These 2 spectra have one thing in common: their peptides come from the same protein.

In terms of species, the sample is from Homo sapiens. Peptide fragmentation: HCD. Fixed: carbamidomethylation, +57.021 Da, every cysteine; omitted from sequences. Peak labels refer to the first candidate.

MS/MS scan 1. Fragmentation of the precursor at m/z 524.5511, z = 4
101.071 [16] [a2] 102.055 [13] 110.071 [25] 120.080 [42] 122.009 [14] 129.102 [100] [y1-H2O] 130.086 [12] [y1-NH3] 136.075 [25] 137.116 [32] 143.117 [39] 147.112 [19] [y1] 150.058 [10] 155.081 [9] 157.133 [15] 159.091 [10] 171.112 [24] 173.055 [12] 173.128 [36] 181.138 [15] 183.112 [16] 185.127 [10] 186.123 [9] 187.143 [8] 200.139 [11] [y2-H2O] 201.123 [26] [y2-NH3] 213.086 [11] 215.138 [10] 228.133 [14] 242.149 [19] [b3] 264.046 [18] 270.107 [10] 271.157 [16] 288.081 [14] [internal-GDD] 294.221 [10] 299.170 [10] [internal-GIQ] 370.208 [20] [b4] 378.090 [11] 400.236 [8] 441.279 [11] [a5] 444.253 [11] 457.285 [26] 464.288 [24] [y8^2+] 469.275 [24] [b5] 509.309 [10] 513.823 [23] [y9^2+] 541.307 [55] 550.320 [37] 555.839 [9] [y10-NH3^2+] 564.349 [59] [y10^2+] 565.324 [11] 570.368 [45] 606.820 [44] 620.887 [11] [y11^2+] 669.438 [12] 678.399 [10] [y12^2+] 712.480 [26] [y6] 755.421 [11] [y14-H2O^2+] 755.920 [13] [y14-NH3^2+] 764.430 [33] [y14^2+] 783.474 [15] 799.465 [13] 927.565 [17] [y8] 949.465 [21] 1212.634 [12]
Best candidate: AGIQVVGDDLTVTNPKRIAK - 99%

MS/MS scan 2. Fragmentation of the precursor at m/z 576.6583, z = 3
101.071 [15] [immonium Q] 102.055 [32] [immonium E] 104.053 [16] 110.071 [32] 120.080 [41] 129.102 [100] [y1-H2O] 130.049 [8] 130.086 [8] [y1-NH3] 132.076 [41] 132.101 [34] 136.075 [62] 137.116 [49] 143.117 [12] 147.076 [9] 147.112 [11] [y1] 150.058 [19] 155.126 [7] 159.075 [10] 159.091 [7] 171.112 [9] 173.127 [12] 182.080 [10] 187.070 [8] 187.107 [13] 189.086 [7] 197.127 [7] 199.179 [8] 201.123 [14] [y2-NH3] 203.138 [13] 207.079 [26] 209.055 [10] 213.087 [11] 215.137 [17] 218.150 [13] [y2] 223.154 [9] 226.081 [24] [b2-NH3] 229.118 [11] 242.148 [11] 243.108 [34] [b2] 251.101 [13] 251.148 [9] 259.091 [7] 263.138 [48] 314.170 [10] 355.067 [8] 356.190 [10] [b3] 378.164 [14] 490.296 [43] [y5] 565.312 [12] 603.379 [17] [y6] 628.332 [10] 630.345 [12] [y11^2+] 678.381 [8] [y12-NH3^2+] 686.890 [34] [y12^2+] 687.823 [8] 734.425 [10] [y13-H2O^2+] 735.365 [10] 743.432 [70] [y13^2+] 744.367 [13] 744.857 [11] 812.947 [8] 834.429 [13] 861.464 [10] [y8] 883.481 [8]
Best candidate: NQLLRIEEELGSKAK - 99%

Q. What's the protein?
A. Alpha-enolase (ENO1, P06733).

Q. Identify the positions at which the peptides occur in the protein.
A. AGIQVVGDDLTVTNPKRIAK (311-330), NQLLRIEEELGSKAK (408-422).

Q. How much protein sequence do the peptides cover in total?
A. The protein has 434 residues and they cover 35 of them (8%).